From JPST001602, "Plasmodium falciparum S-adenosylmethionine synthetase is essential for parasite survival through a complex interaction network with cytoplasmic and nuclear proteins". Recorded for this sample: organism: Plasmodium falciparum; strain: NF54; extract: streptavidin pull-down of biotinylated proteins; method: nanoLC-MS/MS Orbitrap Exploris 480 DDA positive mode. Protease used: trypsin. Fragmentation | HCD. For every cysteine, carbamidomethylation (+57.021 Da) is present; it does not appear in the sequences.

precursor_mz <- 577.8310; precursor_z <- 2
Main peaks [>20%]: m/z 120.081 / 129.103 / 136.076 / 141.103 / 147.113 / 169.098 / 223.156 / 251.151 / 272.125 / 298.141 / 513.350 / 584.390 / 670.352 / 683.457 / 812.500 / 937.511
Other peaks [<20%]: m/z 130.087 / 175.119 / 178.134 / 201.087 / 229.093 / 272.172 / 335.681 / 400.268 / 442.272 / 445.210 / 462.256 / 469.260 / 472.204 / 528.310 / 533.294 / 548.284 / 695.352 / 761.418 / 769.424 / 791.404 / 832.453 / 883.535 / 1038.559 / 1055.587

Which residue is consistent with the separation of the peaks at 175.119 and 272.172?
The step is 97.053; proline (P) has residue mass 97.053 and matches it.

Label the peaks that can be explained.
175.119 y1; 272.172 y2; 400.268 y3; 513.350 y4; 584.390 y5; 683.457 y6; 812.500 y7; 883.535 y8; 442.272 y8++; 1055.587 y10; 272.125 b3; 472.204 b5; 1038.559 y10-NH3; 129.103 a2

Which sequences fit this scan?
VGDAEVALKPR
Confidence: near certain, 99%

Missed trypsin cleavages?
None were missed.

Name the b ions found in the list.
b3 and b5.

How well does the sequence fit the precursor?
Since the calculated m/z is 577.8300, the error works out to +1.7 ppm.

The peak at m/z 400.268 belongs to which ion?
m/z 400.268 is y3: the last 3 residues (KPR), charge 1+.